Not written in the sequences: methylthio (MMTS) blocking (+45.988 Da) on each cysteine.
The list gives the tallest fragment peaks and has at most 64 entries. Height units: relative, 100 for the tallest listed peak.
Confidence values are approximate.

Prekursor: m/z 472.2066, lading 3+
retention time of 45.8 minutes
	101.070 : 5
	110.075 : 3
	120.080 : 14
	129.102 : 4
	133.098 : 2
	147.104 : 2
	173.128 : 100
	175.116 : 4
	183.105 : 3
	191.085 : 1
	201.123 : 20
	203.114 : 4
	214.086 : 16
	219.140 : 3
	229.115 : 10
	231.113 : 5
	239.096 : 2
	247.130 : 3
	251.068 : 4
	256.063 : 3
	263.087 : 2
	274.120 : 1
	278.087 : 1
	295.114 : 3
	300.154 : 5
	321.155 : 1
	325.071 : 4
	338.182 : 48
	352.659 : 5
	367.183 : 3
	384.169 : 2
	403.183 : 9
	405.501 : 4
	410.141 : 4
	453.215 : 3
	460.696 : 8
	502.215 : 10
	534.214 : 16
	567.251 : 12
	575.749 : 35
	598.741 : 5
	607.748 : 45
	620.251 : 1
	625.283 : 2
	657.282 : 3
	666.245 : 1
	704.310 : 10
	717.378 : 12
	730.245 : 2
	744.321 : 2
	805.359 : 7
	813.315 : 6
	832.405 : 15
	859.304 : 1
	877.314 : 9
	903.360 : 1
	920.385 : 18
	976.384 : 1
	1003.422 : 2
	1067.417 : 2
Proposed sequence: TVFM(+15.99)DTHNDYR
P(correct): 99%
Formula: C60H87N17O21S
Calculated monoisotopic mass: 1413.5983 Da
Error: -0.2 ppm
Share of listed intensity explained: 72%
Bonds covered: 8 of 10
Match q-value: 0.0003
Protein match: Venom allergen/ancylostoma secreted protein-like 7 isoform 3 (G4XWX6)
Order not shown by the fragments: N8-D9, Y10-R11
Assigned peaks:
	101.070 : 5 "n/a"
	110.075 : 3 "n/a"
	120.080 : 14 "Imm-F"
	129.102 : 4 "n/a"
	133.098 : 2 "n/a"
	147.104 : 2 "n/a"
	173.128 : 100 "a2"
	175.116 : 4 "n/a"
	183.105 : 3 "n/a"
	191.085 : 1 "n/a"
	201.123 : 20 "b2"
	203.114 : 4 "n/a"
	214.086 : 16 "n/a"
	219.140 : 3 "n/a"
	229.115 : 10 "n/a"
	231.113 : 5 "n/a"
	239.096 : 2 "n/a"
	247.130 : 3 "n/a"
	251.068 : 4 "n/a"
	256.063 : 3 "n/a"
	263.087 : 2 "n/a"
	274.120 : 1 "n/a"
	278.087 : 1 "n/a"
	295.114 : 3 "n/a"
	300.154 : 5 "n/a"
	321.155 : 1 "y2-NH3"
	325.071 : 4 "n/a"
	338.182 : 48 "y2"
	352.659 : 5 "y5^2"
	367.183 : 3 "n/a"
	384.169 : 2 "n/a"
	403.183 : 9 "y6^2"
	405.501 : 4 "y9^3"
	410.141 : 4 "int. FM(+15.99)D"
	453.215 : 3 "n/a"
	460.696 : 8 "y7^2"
	502.215 : 10 "y8-CH4SO^2"
	534.214 : 16 "y8^2"
	567.251 : 12 "y4"
	575.749 : 35 "y9-CH4SO^2"
	598.741 : 5 "y9-H2O^2"
	607.748 : 45 "y9^2"
	620.251 : 1 "n/a"
	625.283 : 2 "y10-CH4SO^2"
	657.282 : 3 "y10^2"
	666.245 : 1 "n/a"
	704.310 : 10 "y5"
	717.378 : 12 "n/a"
	730.245 : 2 "n/a"
	744.321 : 2 "n/a"
	805.359 : 7 "y6"
	813.315 : 6 "n/a"
	832.405 : 15 "n/a"
	859.304 : 1 "n/a"
	877.314 : 9 "n/a"
	903.360 : 1 "y7-NH3"
	920.385 : 18 "y7"
	976.384 : 1 "n/a"
	1003.422 : 2 "y8-CH4SO"
	1067.417 : 2 "y8"

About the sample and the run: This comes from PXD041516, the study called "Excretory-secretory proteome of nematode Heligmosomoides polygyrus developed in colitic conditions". Species of origin: Heligmosomoides polygyrus bakeri. Recorded for this sample: material: excretory-secretory products; time: L4 stage (6 days post infection). Digest: trypsin. MS/MS acquired on LTQ Orbitrap Elite.